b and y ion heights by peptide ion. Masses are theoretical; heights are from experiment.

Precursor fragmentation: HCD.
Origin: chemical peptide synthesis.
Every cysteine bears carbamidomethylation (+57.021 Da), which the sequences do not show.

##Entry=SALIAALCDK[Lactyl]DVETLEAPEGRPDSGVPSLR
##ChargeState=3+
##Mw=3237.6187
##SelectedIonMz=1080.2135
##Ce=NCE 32
#m/z	intensità	assegnazione
159.076	16	b2
175.119	20	y1
272.160	68	b3
288.203	7	y2
385.245	20	b4
456.282	12	b5
464.248	3	y9^2
527.319	100	b6
570.810	9	y11^2
628.378	3	y6
635.331	1	y12^2
640.403	54	b7
683.857	8	y13^2
715.410	9	y7
783.897	13	y15^2
840.439	5	y16^2
890.963	22	y17^2
927.489	1	y9
936.967	3	b17^2
955.484	4	y18^2
985.493	4	b18^2
1062.532	5	y20^2
1140.612	1	y11
1162.590	8	y21^2
1205.102	3	b22^2
1262.615	5	b23^2
1366.707	4	y13

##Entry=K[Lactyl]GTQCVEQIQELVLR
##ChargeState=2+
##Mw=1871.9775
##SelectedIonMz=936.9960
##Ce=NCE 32
#m/z	intensità	assegnazione
175.119	34	y1
258.145	34	b2
288.203	30	y2
359.193	45	b3
387.271	19	y3
487.251	17	b4
500.355	19	y4
622.801	1	b10^2
629.398	14	y5
757.457	32	y6
870.541	24	y7
998.599	14	y8
1116.535	2	b9
1127.642	100	y9
1226.710	33	y10
1672.869	4	y14

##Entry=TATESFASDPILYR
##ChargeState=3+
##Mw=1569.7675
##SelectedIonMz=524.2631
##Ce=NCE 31
#m/z	intensità	assegnazione
173.092	62	b2
175.119	48	y1
274.140	8	b3
331.205	42	y5^2
338.182	20	y2
388.719	3	y6^2
432.235	2	y7^2
451.266	62	y3
564.350	21	y4
637.283	4	b6
661.403	100	y5
776.430	12	y6
795.352	1	b8
863.462	18	y7
910.379	3	b9
934.499	1	y8
1168.600	1	y10

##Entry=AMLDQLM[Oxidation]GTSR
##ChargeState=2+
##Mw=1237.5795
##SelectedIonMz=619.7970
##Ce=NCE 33
#m/z	intensità	assegnazione
175.119	23	y1
203.085	91	b2
262.151	14	y2
284.131	2	y5^2
316.169	9	b3
340.673	2	y6^2
363.199	5	y3
404.703	4	y7^2
420.220	49	y4
431.196	8	b4
462.216	2	y8^2
518.758	5	y9^2
559.254	4	b5
567.255	58	y5
672.339	3	b6
680.340	50	y6
808.398	45	y7
923.425	100	y8
1036.509	59	y9
1167.550	1	y10

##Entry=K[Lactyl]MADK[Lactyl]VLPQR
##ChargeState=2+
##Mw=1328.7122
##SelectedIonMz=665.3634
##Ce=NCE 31
#m/z	intensità	assegnazione
175.119	44	y1
303.178	5	y2
332.164	34	b2
400.230	100	y3
403.201	27	b3
406.753	3	y6^2
409.210	3	b6^2
464.267	1	y7^2
513.314	48	y4
518.228	25	b4
612.383	29	y5
718.344	8	b5
812.499	24	y6
817.412	9	b6
927.526	27	y7
930.496	5	b7
998.563	95	y8
1129.603	19	y9
1155.608	1	b9